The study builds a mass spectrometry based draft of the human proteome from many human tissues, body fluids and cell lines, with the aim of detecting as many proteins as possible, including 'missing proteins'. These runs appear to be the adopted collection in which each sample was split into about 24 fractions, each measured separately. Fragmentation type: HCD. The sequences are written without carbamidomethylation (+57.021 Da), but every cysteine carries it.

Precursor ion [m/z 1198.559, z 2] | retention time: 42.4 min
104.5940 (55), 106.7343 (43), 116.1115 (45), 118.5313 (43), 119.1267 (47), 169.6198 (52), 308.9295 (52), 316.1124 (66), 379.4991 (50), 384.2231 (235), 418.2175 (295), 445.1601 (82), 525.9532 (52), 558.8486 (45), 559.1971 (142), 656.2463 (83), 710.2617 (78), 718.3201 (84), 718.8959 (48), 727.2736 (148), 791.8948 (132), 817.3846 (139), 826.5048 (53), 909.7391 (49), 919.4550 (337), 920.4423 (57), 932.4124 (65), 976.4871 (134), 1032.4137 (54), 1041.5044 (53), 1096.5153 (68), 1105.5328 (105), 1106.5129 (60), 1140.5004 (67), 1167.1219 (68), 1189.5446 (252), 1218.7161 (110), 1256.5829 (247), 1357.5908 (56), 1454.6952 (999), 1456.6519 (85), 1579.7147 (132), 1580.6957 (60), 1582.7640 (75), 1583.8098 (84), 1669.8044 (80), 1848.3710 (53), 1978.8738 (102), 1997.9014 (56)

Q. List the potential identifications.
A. (+42.01)-SGEENPASKPTPVQDVQGDGRW (confidence 99%)

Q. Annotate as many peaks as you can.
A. {"b3+": 316.1124, "int PASK": 384.2231, "y3+": 418.2175, "b4+": 445.1601, "b5+": 559.1971, "b6+": 656.2463, "b7-NH3+": 710.2617, "y6+": 718.3201, "b7+": 727.2736, "y14++": 791.8948, "y7+": 817.3846, "y17++": 919.4550, "y8+": 932.4124, "y18++": 976.4871, "b21++": 1096.5153, "y20++": 1105.5328, "b11+": 1140.5004, "p-H2O++": 1189.5446, "y11+": 1256.5829, "y13+": 1454.6952, "b15+": 1579.7147, "y14+": 1582.7640, "y15+": 1669.8044, "b19+": 1978.8738}

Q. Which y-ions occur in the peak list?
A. y3, y6, y7, y8, y11, y13, y14, y15, y17, y18 and y20.

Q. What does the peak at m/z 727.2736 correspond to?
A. That peak, m/z 727.2736, is b7+: the first 7 residues (SGEENPA), charge 1+.

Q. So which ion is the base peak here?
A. The peak at m/z 1454.6952 comes from y13+, that is, the last 13 residues (PTPVQDVQGDGRW), charge 1+.